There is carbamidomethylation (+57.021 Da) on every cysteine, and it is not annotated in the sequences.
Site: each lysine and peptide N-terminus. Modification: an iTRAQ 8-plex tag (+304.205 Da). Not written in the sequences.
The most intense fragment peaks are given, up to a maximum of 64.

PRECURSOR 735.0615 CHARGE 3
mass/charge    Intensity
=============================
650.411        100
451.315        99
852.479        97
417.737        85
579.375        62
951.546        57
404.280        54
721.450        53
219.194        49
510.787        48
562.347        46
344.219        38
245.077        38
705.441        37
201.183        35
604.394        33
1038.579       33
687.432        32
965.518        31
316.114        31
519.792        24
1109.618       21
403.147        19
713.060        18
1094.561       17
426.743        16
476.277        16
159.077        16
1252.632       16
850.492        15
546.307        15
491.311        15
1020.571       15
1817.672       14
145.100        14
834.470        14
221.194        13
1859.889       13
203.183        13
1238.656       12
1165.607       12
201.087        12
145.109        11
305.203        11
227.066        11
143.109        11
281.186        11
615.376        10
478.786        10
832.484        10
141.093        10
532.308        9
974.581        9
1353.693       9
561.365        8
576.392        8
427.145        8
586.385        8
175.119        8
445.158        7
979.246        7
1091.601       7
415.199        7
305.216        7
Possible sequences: {"VSLTM[Oxidation]VSAEDEAAQK": "high"}
PTMs: oxidation on M5 | Monoisotopic mass: 2202.1663 Da | Bonds covered: 14 of 14 | Measured neutral mass: 2202.163 Da
Assigned peaks: 159.077 is internal-SA | 201.087 is internal-AE | 227.066 is internal-ED-H2O | 245.077 is internal-ED | 305.216 is intact tag | 316.114 is internal-AED | 403.147 is internal-SAED | 404.280 is b1 | 445.158 is internal-AEDE | 451.315 is y1 | 491.311 is b2 | 561.365 is y2-H2O | 562.347 is y2-NH3 | 579.375 is y2 | 586.385 is b3-H2O | 604.394 is b3 | 650.411 is y3 | 687.432 is b4-H2O | 705.441 is b4 | 721.450 is y4 | 832.484 is y5-H2O | 834.470 is b5-H2O | 850.492 is y5 | 852.479 is b5 | 951.546 is b6 | 965.518 is y6 | 974.581 is b7-CH4SO | 1020.571 is b7-H2O | 1038.579 is b7 | 1091.601 is b8-H2O | 1094.561 is y7 | 1109.618 is b8 | 1165.607 is y8 | 1238.656 is b9 | 1252.632 is y9 | 1353.693 is b10

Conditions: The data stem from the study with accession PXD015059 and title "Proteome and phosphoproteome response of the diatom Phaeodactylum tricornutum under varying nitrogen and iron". Source species: Phaeodactylum tricornutum. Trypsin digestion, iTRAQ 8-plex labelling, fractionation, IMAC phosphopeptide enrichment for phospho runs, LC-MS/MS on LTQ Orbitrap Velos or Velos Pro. Experimental condition: material: cells; fraction: fraction 2. MS/MS acquired on LTQ Orbitrap Velos.